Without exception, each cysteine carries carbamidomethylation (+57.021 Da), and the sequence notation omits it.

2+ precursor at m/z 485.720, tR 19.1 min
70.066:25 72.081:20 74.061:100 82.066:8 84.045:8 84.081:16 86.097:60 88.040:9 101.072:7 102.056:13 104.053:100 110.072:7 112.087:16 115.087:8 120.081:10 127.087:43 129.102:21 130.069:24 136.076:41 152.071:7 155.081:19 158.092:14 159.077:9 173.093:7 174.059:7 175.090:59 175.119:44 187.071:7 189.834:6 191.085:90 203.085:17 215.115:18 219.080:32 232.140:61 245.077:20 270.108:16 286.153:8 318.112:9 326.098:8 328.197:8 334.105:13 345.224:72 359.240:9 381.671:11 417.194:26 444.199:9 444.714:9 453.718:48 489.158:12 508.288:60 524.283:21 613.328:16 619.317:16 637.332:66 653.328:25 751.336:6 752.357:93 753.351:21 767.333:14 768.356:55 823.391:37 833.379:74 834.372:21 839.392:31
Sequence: M(+15.99)ADEYLGR (almost certain, 99%)
Formula: C40H63N11O15S
Protein match: Uncharacterized protein (ANACAC_01344, B0MCQ2)
Location: 402-409
Species: Anaerostipes caccae
Measured neutral mass: 969.425 Da
Peaks accounted for: imm. E-H2O at 84.045 | imm. L/I at 86.097 | imm. D at 88.040 | imm. E at 102.056 | imm. M at 104.053 | imm. R-NH3 at 112.087 | imm. Y at 136.076 | b2-CH4SO at 155.081 | y1-NH3 at 158.092 | int AD-CO at 159.077 | y1 at 175.119 | int AD at 187.071 | a2 at 191.085 | y2-NH3 at 215.115 | b2 at 219.080 | y2 at 232.140 | int DE at 245.077 | b3-CH4SO at 270.108 | y3-NH3 at 328.197 | b3 at 334.105 | y3 at 345.224 | precursor-CH4SO++ at 453.718 | y4 at 508.288 | y5-H2O at 619.317 | y5 at 637.332 | y6 at 752.357 | y7 at 823.391

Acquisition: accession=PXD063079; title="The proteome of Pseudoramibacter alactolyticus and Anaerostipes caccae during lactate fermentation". The study covers Anaerostipes caccae and Pseudoramibacter alactolyticus. Sample details: material: cells; time: mid-exponential phase. The sample was digested using trypsin. Acquired on Q Exactive with HCD.